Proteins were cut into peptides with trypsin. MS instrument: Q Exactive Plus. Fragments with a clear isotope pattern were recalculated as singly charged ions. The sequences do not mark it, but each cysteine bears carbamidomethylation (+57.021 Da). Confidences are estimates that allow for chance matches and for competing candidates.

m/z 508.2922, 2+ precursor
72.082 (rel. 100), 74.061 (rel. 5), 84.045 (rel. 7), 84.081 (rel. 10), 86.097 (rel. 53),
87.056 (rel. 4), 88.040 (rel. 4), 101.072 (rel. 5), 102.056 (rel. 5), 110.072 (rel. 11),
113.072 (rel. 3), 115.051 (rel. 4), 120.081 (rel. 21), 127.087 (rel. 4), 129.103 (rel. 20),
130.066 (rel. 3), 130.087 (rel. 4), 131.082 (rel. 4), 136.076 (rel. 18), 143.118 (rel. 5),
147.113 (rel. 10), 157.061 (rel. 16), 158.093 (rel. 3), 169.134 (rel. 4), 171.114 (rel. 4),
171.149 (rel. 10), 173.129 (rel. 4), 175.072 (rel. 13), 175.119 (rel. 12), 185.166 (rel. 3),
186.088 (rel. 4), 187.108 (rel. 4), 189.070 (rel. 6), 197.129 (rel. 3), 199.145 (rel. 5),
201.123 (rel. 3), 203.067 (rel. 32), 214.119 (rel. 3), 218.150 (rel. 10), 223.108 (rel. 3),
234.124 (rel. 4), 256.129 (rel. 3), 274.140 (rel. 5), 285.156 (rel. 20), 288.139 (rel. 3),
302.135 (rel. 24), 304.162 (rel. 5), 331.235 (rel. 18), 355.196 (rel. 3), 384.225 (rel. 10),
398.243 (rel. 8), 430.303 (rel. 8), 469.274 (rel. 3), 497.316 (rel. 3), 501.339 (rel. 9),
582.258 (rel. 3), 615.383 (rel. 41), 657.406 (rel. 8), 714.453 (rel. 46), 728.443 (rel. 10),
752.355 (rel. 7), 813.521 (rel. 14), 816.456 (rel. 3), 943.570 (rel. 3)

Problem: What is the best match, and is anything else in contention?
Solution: SDVVNAVLAK (high)

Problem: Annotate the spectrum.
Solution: [(72.082, "immonium V"), (84.081, "immonium K-NH3"), (86.097, "immonium L/I"), (87.056, "immonium N"), (88.040, "immonium D"), (129.103, "y1-H2O"), (130.087, "y1-NH3"), (143.118, "internal-AV-CO"), (147.113, "y1"), (158.093, "internal-NA-CO"), (171.114, "internal-AV"), (171.149, "internal-VV-CO"), (175.072, "a2"), (186.088, "internal-NA"), (199.145, "internal-VV"), (201.123, "y2-NH3"), (203.067, "b2"), (214.119, "internal-VN"), (218.150, "y2"), (274.140, "a3"), (285.156, "internal-VNA"), (302.135, "b3"), (331.235, "y3"), (384.225, "internal-VVNA"), (398.243, "internal-NAVL"), (430.303, "y4"), (501.339, "y5"), (615.383, "y6"), (714.453, "y7"), (813.521, "y8")]